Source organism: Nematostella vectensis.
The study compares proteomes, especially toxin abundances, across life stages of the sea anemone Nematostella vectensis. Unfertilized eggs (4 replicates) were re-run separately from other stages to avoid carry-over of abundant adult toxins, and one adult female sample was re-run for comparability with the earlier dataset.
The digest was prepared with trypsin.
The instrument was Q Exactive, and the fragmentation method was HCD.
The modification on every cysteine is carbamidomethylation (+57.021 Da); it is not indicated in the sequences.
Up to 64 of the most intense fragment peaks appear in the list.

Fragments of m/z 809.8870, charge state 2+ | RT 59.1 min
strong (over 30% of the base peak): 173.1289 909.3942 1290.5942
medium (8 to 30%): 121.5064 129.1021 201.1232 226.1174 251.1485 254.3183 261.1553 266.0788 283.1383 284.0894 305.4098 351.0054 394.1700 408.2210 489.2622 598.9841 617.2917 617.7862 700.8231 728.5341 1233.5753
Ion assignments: y1-H2O (129.1021), a2 (173.1289), b2 (201.1232), internal-PQ (226.1174), y2 (261.1553), internal-QGP (283.1383), y3 (408.2210), y10 2+ (617.2917), y12-H2O 2+ (700.8231), y7 (909.3942), y10 (1233.5753), y11 (1290.5942)
Likeliest peptide: TVQGPQVDEEQFNK, probability 90%
PTMs: none
Calculated monoisotopic mass: 1617.7635 Da
Precursor error: -2.5 ppm
Bond coverage: 6 of 13
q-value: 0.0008
Protein match: Aldehyde dehydrogenase domain-containing protein (NEMVEDRAFT_v1g245626, A7SJA5)
Position in protein: 327-340
Order not shown by the fragments: T1-V2, P5-V7, D8-Q11, N13-K14